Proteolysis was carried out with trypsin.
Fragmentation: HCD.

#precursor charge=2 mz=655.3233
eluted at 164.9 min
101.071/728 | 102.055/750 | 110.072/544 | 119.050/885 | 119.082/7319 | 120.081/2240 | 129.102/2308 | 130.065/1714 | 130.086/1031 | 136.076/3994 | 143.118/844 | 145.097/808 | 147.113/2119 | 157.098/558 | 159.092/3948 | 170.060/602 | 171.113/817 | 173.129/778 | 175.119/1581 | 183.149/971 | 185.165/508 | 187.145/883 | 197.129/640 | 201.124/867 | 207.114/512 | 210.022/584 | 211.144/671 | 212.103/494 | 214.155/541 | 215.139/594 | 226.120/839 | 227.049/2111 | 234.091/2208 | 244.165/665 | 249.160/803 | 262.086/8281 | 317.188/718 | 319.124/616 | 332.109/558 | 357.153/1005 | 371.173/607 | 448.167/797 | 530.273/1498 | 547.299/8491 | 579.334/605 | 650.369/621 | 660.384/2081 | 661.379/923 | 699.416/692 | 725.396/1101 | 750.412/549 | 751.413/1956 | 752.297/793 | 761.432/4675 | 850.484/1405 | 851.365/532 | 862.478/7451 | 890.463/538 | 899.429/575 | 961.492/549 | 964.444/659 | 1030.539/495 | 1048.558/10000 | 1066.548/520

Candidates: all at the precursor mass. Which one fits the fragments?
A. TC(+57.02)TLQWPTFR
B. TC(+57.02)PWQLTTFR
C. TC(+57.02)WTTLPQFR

TC(+57.02)WTTLPQFR, choice C.

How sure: high
Fragment matches:
y1 175.119
y4 547.299
y5 660.384
y6 761.432
y7 862.478
y8 1048.558
b2 262.086
b3 448.167
y4-17 530.273
y8-18 1030.539
a2 234.091
internal-LP-28 183.149
internal-TL-28 187.145
internal-TL-18 197.129
internal-LP 211.144
internal-TL 215.139
internal-PQ 226.120
imm Q 101.071
imm F 120.081
imm W 159.092